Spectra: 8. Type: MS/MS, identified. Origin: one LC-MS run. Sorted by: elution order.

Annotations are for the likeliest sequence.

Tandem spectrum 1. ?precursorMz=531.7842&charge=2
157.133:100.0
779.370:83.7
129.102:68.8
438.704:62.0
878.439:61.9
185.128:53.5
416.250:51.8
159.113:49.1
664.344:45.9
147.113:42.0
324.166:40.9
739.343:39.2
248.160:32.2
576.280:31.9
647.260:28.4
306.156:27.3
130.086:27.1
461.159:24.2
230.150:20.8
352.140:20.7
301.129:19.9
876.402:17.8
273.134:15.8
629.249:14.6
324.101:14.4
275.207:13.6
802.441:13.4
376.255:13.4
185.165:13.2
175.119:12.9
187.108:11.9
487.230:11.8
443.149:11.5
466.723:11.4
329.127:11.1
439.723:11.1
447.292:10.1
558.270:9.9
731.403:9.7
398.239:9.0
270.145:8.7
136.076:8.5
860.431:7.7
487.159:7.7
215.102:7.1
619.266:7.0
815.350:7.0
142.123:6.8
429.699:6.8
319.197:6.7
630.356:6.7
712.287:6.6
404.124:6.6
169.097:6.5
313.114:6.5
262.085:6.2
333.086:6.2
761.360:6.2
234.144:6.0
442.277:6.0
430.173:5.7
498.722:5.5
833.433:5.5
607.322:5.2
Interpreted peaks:
129.102 → y1-18
130.086 → y1-17
147.113 → y1
157.133 → a2
185.128 → b2
275.207 → y2
324.166 → y6-17^2+
333.086 → DGC[Carbamidomethyl] internal
376.255 → y3
404.124 → DGC[Carbamidomethyl]A internal
439.723 → y8^2+
447.292 → y4
607.322 → y5
664.344 → y6
761.360 → y7-18
779.370 → y7
860.431 → y8-18
878.439 → y8
Proposed peptides:
* ALVDGC[Carbamidomethyl]ATKK, 99%
Precursor mass error: -0.1 ppm
Neutral mass: 1061.554 Da

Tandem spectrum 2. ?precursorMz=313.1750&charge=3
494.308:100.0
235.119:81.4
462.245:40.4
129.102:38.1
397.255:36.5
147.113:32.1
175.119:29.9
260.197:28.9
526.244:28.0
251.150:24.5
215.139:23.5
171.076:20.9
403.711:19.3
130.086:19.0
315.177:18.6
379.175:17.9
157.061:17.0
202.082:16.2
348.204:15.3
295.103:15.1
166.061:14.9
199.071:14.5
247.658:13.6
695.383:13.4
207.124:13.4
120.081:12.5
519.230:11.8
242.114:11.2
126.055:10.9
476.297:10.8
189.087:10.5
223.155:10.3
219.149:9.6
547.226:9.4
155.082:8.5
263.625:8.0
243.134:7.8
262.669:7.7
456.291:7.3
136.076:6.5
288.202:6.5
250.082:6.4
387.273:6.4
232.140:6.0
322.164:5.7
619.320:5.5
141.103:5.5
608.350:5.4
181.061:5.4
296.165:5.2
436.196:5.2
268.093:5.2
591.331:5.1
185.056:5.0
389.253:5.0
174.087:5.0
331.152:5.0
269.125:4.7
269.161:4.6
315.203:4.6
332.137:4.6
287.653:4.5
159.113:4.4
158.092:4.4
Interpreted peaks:
129.102 → y1-18
130.086 → y1-17
147.113 → y1
215.139 → a2
243.134 → b2
247.658 → y4^2+
260.197 → y2
296.165 → y5-17^2+
331.152 → b6-17^2+
348.204 → PHL internal
397.255 → y3
403.711 → y7-18^2+
436.196 → SNPH internal
462.245 → NPHL internal
476.297 → y4-18
494.308 → y4
608.350 → y5
695.383 → y6
Proposed peptides:
* LQ[Deamidated]SNPHLK, 99%
Precursor mass error: +0.3 ppm
Neutral mass: 936.503 Da

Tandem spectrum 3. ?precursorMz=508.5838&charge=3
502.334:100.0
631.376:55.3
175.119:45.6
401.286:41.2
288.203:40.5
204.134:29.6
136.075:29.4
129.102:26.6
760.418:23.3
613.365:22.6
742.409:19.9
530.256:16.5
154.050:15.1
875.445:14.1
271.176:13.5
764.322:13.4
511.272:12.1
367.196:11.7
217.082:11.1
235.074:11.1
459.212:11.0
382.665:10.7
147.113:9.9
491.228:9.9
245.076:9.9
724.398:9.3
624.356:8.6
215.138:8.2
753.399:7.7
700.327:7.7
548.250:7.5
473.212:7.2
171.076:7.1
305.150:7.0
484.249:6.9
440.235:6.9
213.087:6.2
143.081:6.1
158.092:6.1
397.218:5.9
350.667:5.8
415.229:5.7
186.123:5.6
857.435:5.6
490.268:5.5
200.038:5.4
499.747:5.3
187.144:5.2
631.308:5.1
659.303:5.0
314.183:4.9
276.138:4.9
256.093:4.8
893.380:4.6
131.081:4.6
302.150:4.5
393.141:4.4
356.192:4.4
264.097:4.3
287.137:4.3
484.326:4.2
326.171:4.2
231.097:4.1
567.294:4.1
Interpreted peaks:
158.092 → y1-17
171.076 → b2-64
175.119 → y1
186.123 → KG internal
187.144 → TL-28 internal
213.087 → ET-18 internal
215.138 → TL internal
217.082 → TD internal
231.097 → ET internal
235.074 → b2
245.076 → DE internal
271.176 → y2-17
276.138 → M[Oxidation]K internal
288.203 → y2
314.183 → KGAG internal
356.192 → b4-64
382.665 → b8^2+
401.286 → y3
473.212 → b5-18
484.249 → b6-64
484.326 → y4-18
491.228 → b5
502.334 → y4
548.250 → b6
613.365 → y5-18
631.376 → y5
700.327 → b8-64
742.409 → y6-18
760.418 → y6
764.322 → b8
857.435 → y7-18
875.445 → y7
Proposed peptides:
* SM[Oxidation]KGAGTDEETLIR, 99%
Precursor mass error: -0.1 ppm
Neutral mass: 1522.730 Da

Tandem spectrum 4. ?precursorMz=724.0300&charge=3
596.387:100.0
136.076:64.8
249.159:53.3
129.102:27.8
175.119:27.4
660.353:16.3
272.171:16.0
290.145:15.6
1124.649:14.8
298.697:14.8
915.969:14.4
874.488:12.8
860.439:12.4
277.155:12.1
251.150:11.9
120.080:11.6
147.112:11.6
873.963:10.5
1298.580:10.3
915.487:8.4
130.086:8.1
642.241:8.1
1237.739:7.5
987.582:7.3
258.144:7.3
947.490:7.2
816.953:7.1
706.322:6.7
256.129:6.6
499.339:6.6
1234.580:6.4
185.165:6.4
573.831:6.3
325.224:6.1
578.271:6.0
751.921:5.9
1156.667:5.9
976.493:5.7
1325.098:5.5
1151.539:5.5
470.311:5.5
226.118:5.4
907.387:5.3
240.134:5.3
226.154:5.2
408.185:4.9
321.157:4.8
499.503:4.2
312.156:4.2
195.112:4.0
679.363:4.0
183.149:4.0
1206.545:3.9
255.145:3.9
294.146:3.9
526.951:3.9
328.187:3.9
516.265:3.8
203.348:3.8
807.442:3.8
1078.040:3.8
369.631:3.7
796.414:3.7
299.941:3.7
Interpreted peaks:
136.076 → Imm-Y
175.119 → y1
226.154 → PK internal
249.159 → a2
251.150 → HL internal
255.145 → y2-17
272.171 → y2
277.155 → b2
298.697 → y5^2+
325.224 → PKV internal
499.339 → y4
596.387 → y5
751.921 → y13^2+
Proposed peptides:
* YLM[Oxidation]DEGAHLHIYDPKVPR, 90%
Precursor mass error: +0.2 ppm
Neutral mass: 2169.068 Da

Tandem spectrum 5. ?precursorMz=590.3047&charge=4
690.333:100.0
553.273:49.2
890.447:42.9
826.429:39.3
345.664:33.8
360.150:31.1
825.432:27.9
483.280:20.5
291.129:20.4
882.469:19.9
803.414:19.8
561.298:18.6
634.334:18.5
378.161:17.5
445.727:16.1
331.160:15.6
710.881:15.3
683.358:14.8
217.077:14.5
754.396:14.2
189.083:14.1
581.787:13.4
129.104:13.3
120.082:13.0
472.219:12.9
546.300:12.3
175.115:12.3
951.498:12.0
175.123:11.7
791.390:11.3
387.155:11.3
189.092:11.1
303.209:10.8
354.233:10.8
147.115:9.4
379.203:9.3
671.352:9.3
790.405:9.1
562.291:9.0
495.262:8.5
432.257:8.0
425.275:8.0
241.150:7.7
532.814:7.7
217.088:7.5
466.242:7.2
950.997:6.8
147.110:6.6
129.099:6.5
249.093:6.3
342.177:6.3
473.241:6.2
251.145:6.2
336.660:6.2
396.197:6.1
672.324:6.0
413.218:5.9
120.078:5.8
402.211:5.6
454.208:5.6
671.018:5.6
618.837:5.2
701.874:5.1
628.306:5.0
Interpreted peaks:
120.082 → Imm-F
396.197 → y6^2+
432.257 → y3
561.298 → y4
562.291 → b10^2+
618.837 → b11^2+
634.334 → y16^3+
672.324 → y5-18
701.874 → b13-18^2+
710.881 → b13^2+
790.405 → y13^2+
791.390 → y6
826.429 → b15-17^2+
882.469 → y15^2+
890.447 → b16-18^2+
950.997 → y16^2+
951.498 → y16^2+ M+1
Proposed peptides:
* SELQHLATSRLPSFTEEEKR, 99%
Precursor mass error: -3.3 ppm
Neutral mass: 2357.190 Da

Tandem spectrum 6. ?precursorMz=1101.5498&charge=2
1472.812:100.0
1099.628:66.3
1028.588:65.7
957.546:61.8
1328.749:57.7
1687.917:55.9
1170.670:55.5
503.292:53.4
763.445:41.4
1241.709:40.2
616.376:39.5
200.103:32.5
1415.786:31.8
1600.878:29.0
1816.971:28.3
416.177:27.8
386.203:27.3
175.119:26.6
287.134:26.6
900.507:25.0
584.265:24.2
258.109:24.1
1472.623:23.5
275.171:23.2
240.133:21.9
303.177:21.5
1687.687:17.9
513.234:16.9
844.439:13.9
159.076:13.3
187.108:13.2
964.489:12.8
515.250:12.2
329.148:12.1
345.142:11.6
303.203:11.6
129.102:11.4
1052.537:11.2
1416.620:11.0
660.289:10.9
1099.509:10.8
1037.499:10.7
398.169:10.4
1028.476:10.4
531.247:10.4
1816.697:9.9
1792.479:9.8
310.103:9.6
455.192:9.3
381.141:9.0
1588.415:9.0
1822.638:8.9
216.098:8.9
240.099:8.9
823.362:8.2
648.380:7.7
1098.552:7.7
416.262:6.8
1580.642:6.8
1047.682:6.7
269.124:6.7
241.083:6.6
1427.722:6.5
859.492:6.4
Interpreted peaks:
175.119 → y1
187.108 → b2
200.103 → AAG internal
240.133 → b3-18
269.124 → SAQ-18 internal
287.134 → SAQ internal
303.177 → y2
329.148 → AQE internal
345.142 → QES internal
386.203 → b4
416.177 → SAQE internal
416.262 → y3
503.292 → y4
515.250 → b5
584.265 → b6-18
616.376 → y5
763.445 → y6
844.439 → y17^2+
900.507 → y7
Proposed peptides:
* VSAQESQGSSAAAAGHFLSLQR, 90%
Precursor mass error: +1.2 ppm
Neutral mass: 2201.085 Da

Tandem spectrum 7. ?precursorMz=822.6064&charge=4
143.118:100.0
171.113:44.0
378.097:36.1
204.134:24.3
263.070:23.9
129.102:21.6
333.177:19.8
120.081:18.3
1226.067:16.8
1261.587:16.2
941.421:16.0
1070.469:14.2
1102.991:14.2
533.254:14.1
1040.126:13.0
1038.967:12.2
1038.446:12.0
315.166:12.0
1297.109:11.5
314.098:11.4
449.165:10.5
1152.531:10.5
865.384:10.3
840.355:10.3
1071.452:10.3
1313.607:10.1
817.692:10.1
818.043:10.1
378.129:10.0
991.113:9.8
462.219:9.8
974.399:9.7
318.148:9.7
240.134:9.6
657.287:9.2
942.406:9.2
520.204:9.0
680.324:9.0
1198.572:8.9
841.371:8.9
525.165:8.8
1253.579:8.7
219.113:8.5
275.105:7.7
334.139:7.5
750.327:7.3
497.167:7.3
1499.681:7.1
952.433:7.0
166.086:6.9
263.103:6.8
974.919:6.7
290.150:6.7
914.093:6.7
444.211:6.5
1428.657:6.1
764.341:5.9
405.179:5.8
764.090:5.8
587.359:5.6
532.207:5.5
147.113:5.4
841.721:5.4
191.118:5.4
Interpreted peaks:
120.081 → Imm-F
129.102 → y1-18
143.118 → a2
147.113 → y1
171.113 → b2
191.118 → FA-28 internal
204.134 → y2
219.113 → FA internal
263.070 → M[Oxidation]D internal
263.103 → DF internal
290.150 → a3
315.166 → y3-18
318.148 → b3
333.177 → y3
334.139 → DFA internal
378.097 → M[Oxidation]DD internal
378.129 → DDF internal
405.179 → DFAA internal
444.211 → y4-18
449.165 → KC[Carbamidomethyl]C[Carbamidomethyl] internal
462.219 → y4
520.204 → C[Carbamidomethyl]C[Carbamidomethyl]KA internal
525.165 → M[Oxidation]DDF internal
533.254 → y5
657.287 → y11^2+
680.324 → y6
750.327 → y13^2+
817.692 → y20^3+
840.355 → y7
841.371 → y21^3+
974.399 → y16^2+
1038.446 → y17^2+
Proposed peptides:
* AVM[Oxidation]DDFAAFVEKC[Carbamidomethyl]C[Carbamidomethyl]KADDKETC[Carbamidomethyl]FAEEGK, 99%
Precursor mass error: +1.2 ppm
Neutral mass: 3286.396 Da

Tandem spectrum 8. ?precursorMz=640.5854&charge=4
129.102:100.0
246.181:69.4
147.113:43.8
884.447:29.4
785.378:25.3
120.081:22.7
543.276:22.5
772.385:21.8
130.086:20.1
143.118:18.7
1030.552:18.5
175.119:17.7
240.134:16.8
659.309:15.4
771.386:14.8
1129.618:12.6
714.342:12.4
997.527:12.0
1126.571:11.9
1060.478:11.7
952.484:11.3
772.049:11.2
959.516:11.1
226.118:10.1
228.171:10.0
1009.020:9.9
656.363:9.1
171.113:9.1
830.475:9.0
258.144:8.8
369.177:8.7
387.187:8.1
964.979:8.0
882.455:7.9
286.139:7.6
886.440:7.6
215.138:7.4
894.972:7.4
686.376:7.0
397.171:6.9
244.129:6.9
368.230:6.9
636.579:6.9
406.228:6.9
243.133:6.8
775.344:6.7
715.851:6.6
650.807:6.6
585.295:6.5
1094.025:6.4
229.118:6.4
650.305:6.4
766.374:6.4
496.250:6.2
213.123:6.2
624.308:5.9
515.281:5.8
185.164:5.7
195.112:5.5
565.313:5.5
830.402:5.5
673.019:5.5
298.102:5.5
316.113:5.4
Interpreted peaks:
129.102 → y1-18
130.086 → y1-17
143.118 → VA-28 internal
147.113 → y1
171.113 → VA internal
215.138 → EI-28 internal
228.171 → y2-18
229.118 → ID internal
240.134 → b2-18
243.133 → EI internal
244.129 → DK internal
246.181 → y2
258.144 → b2
286.139 → EGV internal
298.102 → EEG-18 internal
316.113 → EEG internal
369.177 → b3-18
387.187 → b3
515.281 → a5
543.276 → b5
565.313 → y10^2+
650.305 → b12-18^2+
650.807 → b12-18^2+ M+1
656.363 → b6
659.309 → b12^2+
673.019 → y18^3+
686.376 → y12^2+
715.851 → b13^2+
771.386 → b7
772.049 → b21^3+
772.385 → b21^3+ M+1
830.475 → y7
894.972 → y16^2+
952.484 → y17^2+
959.516 → y8
1009.020 → y18^2+
1030.552 → y9
1060.478 → b10
1129.618 → y10
Proposed peptides:
* KEEGVIDSSDKEIVAEAERLDVK, 99%
Precursor mass error: +1.9 ppm
Neutral mass: 2558.312 Da

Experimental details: Taxonomy: Homo sapiens. Recorded for this sample: clinical group: histologically normal; time: fetal; material: gut; extract: basic reversed-phase peptide fractionation; method: basic reversed-phase fractionation, LTQ Orbitrap Elite; fraction: 22. Digest: trypsin. The fragments were produced by HCD.